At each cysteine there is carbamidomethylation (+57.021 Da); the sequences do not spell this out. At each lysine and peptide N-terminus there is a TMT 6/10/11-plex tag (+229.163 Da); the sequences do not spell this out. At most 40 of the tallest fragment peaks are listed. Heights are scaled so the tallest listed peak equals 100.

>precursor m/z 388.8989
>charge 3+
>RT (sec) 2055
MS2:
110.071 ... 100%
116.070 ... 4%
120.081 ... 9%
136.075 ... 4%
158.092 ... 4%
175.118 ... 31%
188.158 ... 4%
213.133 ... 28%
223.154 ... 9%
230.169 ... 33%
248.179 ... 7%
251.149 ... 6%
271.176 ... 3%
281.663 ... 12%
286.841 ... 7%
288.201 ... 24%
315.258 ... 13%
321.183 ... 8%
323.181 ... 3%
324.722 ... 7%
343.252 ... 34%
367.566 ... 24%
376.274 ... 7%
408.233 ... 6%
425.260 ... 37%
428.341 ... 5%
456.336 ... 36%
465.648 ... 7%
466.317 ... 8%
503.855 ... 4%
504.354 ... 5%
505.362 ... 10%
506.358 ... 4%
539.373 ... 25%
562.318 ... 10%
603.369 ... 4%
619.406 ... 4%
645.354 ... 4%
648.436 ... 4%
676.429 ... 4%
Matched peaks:
175.118	y(1) +R
288.201	y(2) +I
425.260	y(3) +H
213.133	y(3)++
562.318	y(4) +H
281.663	y(4)++
343.252	b(1) +L
456.336	b(2) +L
603.369	b(3) +M(+15.99)
158.092	y(1)-NH3
271.176	y(2)-NH3
408.233	y(3)-NH3
645.354	y(5)-CH4SO
539.373	b(3)-CH4SO
676.429	b(4)-CH4SO
315.258	a(1)
428.341	a(2)
367.566	p-CH4SO+++
223.154	int(HI-CO)
251.149	int(HI)
110.071	immonium H
230.169	cleaved tag
Top candidate: LLM(+15.99)HHIR [99%]
Mods: oxidation on M3 | Molecular formula: C49[13C]4H90N15[15N]O11S | Calculated monoisotopic mass: 1163.6800 Da | Precursor error: -4.4 ppm | Backbone bonds with an ion: 6 of 6 | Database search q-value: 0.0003 | Taxon: Mus musculus | Observed mass: 1163.675 Da | Order not fixed by the main ion series: none

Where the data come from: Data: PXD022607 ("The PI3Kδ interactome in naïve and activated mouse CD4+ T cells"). Sample species: Mus musculus. Recorded for this sample: material: CD4+ T cell blasts; extract: streptavidin affinity purification; mixed: p110δ-AviTag vs control pull-down, unstimulated vs TCR-stimulated. Digestion was done with trypsin. These are HCD spectra acquired on Q Exactive Plus.